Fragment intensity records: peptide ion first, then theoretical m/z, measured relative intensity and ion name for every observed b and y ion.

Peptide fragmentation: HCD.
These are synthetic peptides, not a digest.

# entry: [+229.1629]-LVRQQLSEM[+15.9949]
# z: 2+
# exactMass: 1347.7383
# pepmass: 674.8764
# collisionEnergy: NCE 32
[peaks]
- {"mz": 166.053, "int": 0.320} (y1)
- {"mz": 295.096, "int": 0.060} (y2)
- {"mz": 343.254, "int": 0.160} (b1)
- {"mz": 363.745, "int": 0.100} (b4²⁺)
- {"mz": 382.128, "int": 0.040} (y3)
- {"mz": 427.774, "int": 0.160} (b5²⁺)
- {"mz": 442.323, "int": 0.170} (b2)
- {"mz": 484.316, "int": 0.170} (b6²⁺)
- {"mz": 527.832, "int": 0.310} (b7²⁺)
- {"mz": 592.353, "int": 1.000} (b8²⁺)
- {"mz": 598.424, "int": 0.080} (b3)
- {"mz": 726.482, "int": 0.070} (b4)
- {"mz": 854.541, "int": 0.080} (b5)
- {"mz": 907.430, "int": 0.040} (y7)
- {"mz": 967.625, "int": 0.110} (b6)
- {"mz": 1006.499, "int": 0.110} (y8)
- {"mz": 1054.657, "int": 0.090} (b7)
- {"mz": 1183.700, "int": 0.170} (b8)
END

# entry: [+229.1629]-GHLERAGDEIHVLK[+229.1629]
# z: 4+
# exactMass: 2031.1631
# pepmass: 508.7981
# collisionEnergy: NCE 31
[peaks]
- {"mz": 363.247, "int": 0.160} (y4²⁺)
- {"mz": 376.276, "int": 0.260} (y1)
- {"mz": 398.874, "int": 0.020} (b9³⁺)
- {"mz": 411.743, "int": 0.020} (b5²⁺)
- {"mz": 419.789, "int": 0.100} (y5²⁺)
- {"mz": 424.251, "int": 0.020} (b2)
- {"mz": 456.272, "int": 0.010} (y10³⁺)
- {"mz": 482.255, "int": 0.500} (b11³⁺)
- {"mz": 484.311, "int": 0.020} (y6²⁺)
- {"mz": 489.360, "int": 0.760} (y2)
- {"mz": 515.277, "int": 0.110} (b12³⁺)
- {"mz": 533.286, "int": 0.210} (b8²⁺)
- {"mz": 552.972, "int": 0.020} (b13³⁺)
- {"mz": 588.428, "int": 0.430} (y3)
- {"mz": 597.807, "int": 0.770} (b9²⁺)
- {"mz": 654.349, "int": 1.000} (b10²⁺)
- {"mz": 722.878, "int": 0.220} (b11²⁺)
- {"mz": 725.487, "int": 0.030} (y4)
- {"mz": 1194.606, "int": 0.010} (b9)
- {"mz": 1307.691, "int": 0.010} (b10)
END

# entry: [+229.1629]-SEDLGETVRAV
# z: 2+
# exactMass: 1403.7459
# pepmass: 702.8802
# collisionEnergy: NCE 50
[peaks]
- {"mz": 118.086, "int": 0.050} (y1)
- {"mz": 189.123, "int": 0.050} (y2)
- {"mz": 317.202, "int": 0.170} (b1)
- {"mz": 345.224, "int": 0.120} (y3)
- {"mz": 444.293, "int": 0.060} (y4)
- {"mz": 446.245, "int": 0.170} (b2)
- {"mz": 545.341, "int": 0.070} (y5)
- {"mz": 561.272, "int": 1.000} (b3)
- {"mz": 674.356, "int": 0.200} (b4)
- {"mz": 731.377, "int": 0.310} (b5)
- {"mz": 844.489, "int": 0.110} (y8)
- {"mz": 860.420, "int": 0.190} (b6)
- {"mz": 961.468, "int": 0.040} (b7)
END

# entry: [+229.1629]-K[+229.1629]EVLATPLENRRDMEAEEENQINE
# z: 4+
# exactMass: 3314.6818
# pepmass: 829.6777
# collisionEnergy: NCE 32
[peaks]
- {"mz": 148.060, "int": 0.208} (y1)
- {"mz": 262.103, "int": 0.667} (y2)
- {"mz": 294.218, "int": 0.208} (b1²⁺)
- {"mz": 358.739, "int": 0.708} (b2²⁺)
- {"mz": 375.187, "int": 0.125} (y3)
- {"mz": 408.273, "int": 0.583} (b3²⁺)
- {"mz": 464.815, "int": 0.333} (b4²⁺)
- {"mz": 500.334, "int": 0.292} (b5²⁺)
- {"mz": 503.246, "int": 0.042} (y4)
- {"mz": 550.858, "int": 0.417} (b6²⁺)
- {"mz": 570.682, "int": 0.042} (b11³⁺)
- {"mz": 622.716, "int": 0.125} (b12³⁺)
- {"mz": 655.926, "int": 0.125} (b8²⁺)
- {"mz": 661.058, "int": 1.000} (b13³⁺)
- {"mz": 704.738, "int": 0.083} (b14³⁺)
- {"mz": 720.447, "int": 0.458} (b9²⁺)
- {"mz": 747.752, "int": 0.583} (b15³⁺)
- {"mz": 771.431, "int": 0.125} (b16³⁺)
- {"mz": 814.446, "int": 0.583} (b17³⁺)
- {"mz": 857.460, "int": 0.292} (b18³⁺)
- {"mz": 900.474, "int": 0.333} (b19³⁺)
- {"mz": 938.488, "int": 0.417} (b20³⁺)
- {"mz": 981.174, "int": 0.708} (b21³⁺)
- {"mz": 1018.869, "int": 0.250} (b22³⁺)
- {"mz": 1194.540, "int": 0.125} (y20²⁺)
- {"mz": 1251.082, "int": 0.167} (y21²⁺)
- {"mz": 1300.616, "int": 0.083} (y22²⁺)
END

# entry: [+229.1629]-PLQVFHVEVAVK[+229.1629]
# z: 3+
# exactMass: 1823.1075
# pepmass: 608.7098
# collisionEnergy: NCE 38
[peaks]
- {"mz": 376.276, "int": 0.570} (y1)
- {"mz": 440.307, "int": 0.090} (b2)
- {"mz": 475.344, "int": 0.420} (y2)
- {"mz": 476.284, "int": 1.000} (b6²⁺)
- {"mz": 505.813, "int": 0.070} (y7²⁺)
- {"mz": 525.819, "int": 0.240} (b7²⁺)
- {"mz": 546.381, "int": 0.600} (y3)
- {"mz": 568.366, "int": 0.380} (b3)
- {"mz": 590.340, "int": 0.460} (b8²⁺)
- {"mz": 639.874, "int": 0.100} (b9²⁺)
- {"mz": 645.450, "int": 0.350} (y4)
- {"mz": 667.434, "int": 0.530} (b4)
- {"mz": 675.393, "int": 0.050} (b10²⁺)
- {"mz": 774.492, "int": 0.460} (y5)
- {"mz": 814.502, "int": 0.690} (b5)
- {"mz": 873.561, "int": 0.190} (y6)
- {"mz": 951.561, "int": 0.040} (b6)
- {"mz": 1010.620, "int": 0.030} (y7)
- {"mz": 1157.688, "int": 0.010} (y8)
END

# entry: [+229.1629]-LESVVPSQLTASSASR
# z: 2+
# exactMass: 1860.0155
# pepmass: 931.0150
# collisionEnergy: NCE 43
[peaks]
- {"mz": 175.119, "int": 0.400} (y1)
- {"mz": 262.151, "int": 0.080} (y2)
- {"mz": 333.188, "int": 0.050} (y3)
- {"mz": 343.254, "int": 0.500} (b1)
- {"mz": 420.220, "int": 0.080} (y4)
- {"mz": 472.297, "int": 0.630} (b2)
- {"mz": 507.252, "int": 0.060} (y5)
- {"mz": 559.329, "int": 1.000} (b3)
- {"mz": 578.289, "int": 0.090} (y6)
- {"mz": 658.397, "int": 0.650} (b4)
- {"mz": 679.337, "int": 0.080} (y7)
- {"mz": 757.466, "int": 0.560} (b5)
- {"mz": 792.421, "int": 0.050} (y8)
- {"mz": 941.551, "int": 0.020} (b7)
- {"mz": 1007.512, "int": 0.040} (y10)
- {"mz": 1104.564, "int": 0.260} (y11)
- {"mz": 1203.633, "int": 0.070} (y12)
- {"mz": 1389.733, "int": 0.030} (y14)
END

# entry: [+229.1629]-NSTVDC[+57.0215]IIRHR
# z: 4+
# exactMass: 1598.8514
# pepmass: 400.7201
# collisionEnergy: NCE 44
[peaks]
- {"mz": 175.119, "int": 1.000} (y1)
- {"mz": 234.643, "int": 0.110} (y3²⁺)
- {"mz": 291.185, "int": 0.060} (y4²⁺)
- {"mz": 312.178, "int": 0.240} (y2)
- {"mz": 344.213, "int": 0.880} (b1)
- {"mz": 347.727, "int": 0.060} (y5²⁺)
- {"mz": 427.743, "int": 0.320} (y6²⁺)
- {"mz": 431.245, "int": 0.480} (b2)
- {"mz": 468.279, "int": 0.020} (y3)
- {"mz": 485.256, "int": 0.210} (y7²⁺)
- {"mz": 532.293, "int": 0.210} (b3)
- {"mz": 534.790, "int": 0.110} (y8²⁺)
- {"mz": 581.363, "int": 0.030} (y4)
- {"mz": 631.361, "int": 0.010} (b4)
- {"mz": 694.447, "int": 0.010} (y5)
END

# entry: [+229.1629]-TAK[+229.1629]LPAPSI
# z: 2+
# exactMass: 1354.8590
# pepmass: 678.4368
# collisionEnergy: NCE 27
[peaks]
- {"mz": 219.134, "int": 0.010} (y2)
- {"mz": 316.187, "int": 0.300} (y3)
- {"mz": 331.218, "int": 0.050} (b1)
- {"mz": 387.224, "int": 0.010} (y4)
- {"mz": 402.255, "int": 0.030} (b2)
- {"mz": 436.802, "int": 0.230} (b4²⁺)
- {"mz": 484.277, "int": 0.120} (y5)
- {"mz": 520.847, "int": 1.000} (b6²⁺)
- {"mz": 569.373, "int": 0.050} (b7²⁺)
- {"mz": 597.361, "int": 0.020} (y6)
- {"mz": 612.889, "int": 0.200} (b8²⁺)
- {"mz": 759.513, "int": 0.030} (b3)
- {"mz": 872.597, "int": 0.080} (b4)
- {"mz": 954.619, "int": 0.010} (y7)
- {"mz": 1025.656, "int": 0.020} (y8)
- {"mz": 1040.687, "int": 0.070} (b6)
END

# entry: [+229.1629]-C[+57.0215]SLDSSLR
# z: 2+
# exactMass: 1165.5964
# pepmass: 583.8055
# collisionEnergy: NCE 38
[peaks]
- {"mz": 175.119, "int": 0.560} (y1)
- {"mz": 288.203, "int": 0.050} (y2)
- {"mz": 375.235, "int": 0.030} (y3)
- {"mz": 390.201, "int": 0.160} (b1)
- {"mz": 462.267, "int": 1.000} (y4)
- {"mz": 477.233, "int": 0.130} (b2)
- {"mz": 577.294, "int": 0.050} (y5)
- {"mz": 590.317, "int": 0.130} (b3)
- {"mz": 690.378, "int": 0.040} (y6)
- {"mz": 705.344, "int": 0.690} (b4)
- {"mz": 777.410, "int": 0.130} (y7)
- {"mz": 792.376, "int": 0.140} (b5)
- {"mz": 879.408, "int": 0.270} (b6)
- {"mz": 992.492, "int": 0.080} (b7)
END

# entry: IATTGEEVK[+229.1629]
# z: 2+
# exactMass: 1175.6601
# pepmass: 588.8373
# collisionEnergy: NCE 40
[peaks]
- {"mz": 185.128, "int": 0.330} (b2)
- {"mz": 286.176, "int": 0.060} (b3)
- {"mz": 376.276, "int": 1.000} (y1)
- {"mz": 475.344, "int": 0.610} (y2)
- {"mz": 604.387, "int": 0.400} (y3)
- {"mz": 733.429, "int": 0.150} (y4)
- {"mz": 790.451, "int": 0.520} (y5)
- {"mz": 891.498, "int": 0.180} (y6)
- {"mz": 992.546, "int": 0.080} (y7)
END

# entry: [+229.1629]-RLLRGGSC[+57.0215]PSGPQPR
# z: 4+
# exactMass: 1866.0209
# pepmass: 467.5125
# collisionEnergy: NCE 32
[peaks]
- {"mz": 175.119, "int": 0.050} (y1)
- {"mz": 193.639, "int": 0.020} (b1²⁺)
- {"mz": 249.145, "int": 0.390} (y4²⁺)
- {"mz": 272.172, "int": 0.310} (y2)
- {"mz": 277.656, "int": 0.110} (y5²⁺)
- {"mz": 294.866, "int": 0.010} (b6³⁺)
- {"mz": 323.877, "int": 0.030} (b7³⁺)
- {"mz": 369.698, "int": 0.230} (y7²⁺)
- {"mz": 377.220, "int": 0.690} (b8³⁺)
- {"mz": 400.230, "int": 0.210} (y3)
- {"mz": 409.571, "int": 0.160} (b9³⁺)
- {"mz": 438.582, "int": 0.710} (b10³⁺)
- {"mz": 457.589, "int": 0.380} (b11³⁺)
- {"mz": 485.311, "int": 0.100} (b7²⁺)
- {"mz": 489.940, "int": 0.030} (b12³⁺)
- {"mz": 497.283, "int": 0.770} (y4)
- {"mz": 532.626, "int": 0.070} (b13³⁺)
- {"mz": 554.305, "int": 1.000} (y5)
- {"mz": 565.327, "int": 0.280} (b8²⁺)
- {"mz": 641.337, "int": 0.350} (y6)
- {"mz": 657.369, "int": 0.120} (b10²⁺)
- {"mz": 685.880, "int": 0.400} (b11²⁺)
- {"mz": 738.389, "int": 0.190} (y7)
- {"mz": 798.436, "int": 0.020} (b13²⁺)
END

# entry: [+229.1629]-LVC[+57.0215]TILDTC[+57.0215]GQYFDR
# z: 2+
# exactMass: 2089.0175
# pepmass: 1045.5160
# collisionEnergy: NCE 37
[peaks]
- {"mz": 175.119, "int": 0.810} (y1)
- {"mz": 290.146, "int": 0.050} (y2)
- {"mz": 343.254, "int": 1.000} (b1)
- {"mz": 437.214, "int": 0.070} (y3)
- {"mz": 442.323, "int": 0.410} (b2)
- {"mz": 600.278, "int": 0.080} (y4)
- {"mz": 602.353, "int": 0.330} (b3)
- {"mz": 703.401, "int": 0.400} (b4)
- {"mz": 728.336, "int": 0.030} (y5)
- {"mz": 785.358, "int": 0.120} (y6)
- {"mz": 816.485, "int": 0.320} (b5)
- {"mz": 929.569, "int": 0.150} (b6)
- {"mz": 945.388, "int": 0.090} (y7)
- {"mz": 1044.596, "int": 0.250} (b7)
- {"mz": 1046.436, "int": 0.780} (y8)
- {"mz": 1161.463, "int": 0.130} (y9)
- {"mz": 1274.547, "int": 0.140} (y10)
- {"mz": 1305.674, "int": 0.010} (b9)
- {"mz": 1362.696, "int": 0.030} (b10)
- {"mz": 1387.631, "int": 0.070} (y11)
- {"mz": 1488.679, "int": 0.100} (y12)
- {"mz": 1490.754, "int": 0.020} (b11)
- {"mz": 1648.709, "int": 0.130} (y13)
- {"mz": 1747.778, "int": 0.120} (y14)
- {"mz": 1915.913, "int": 0.040} (b14)
END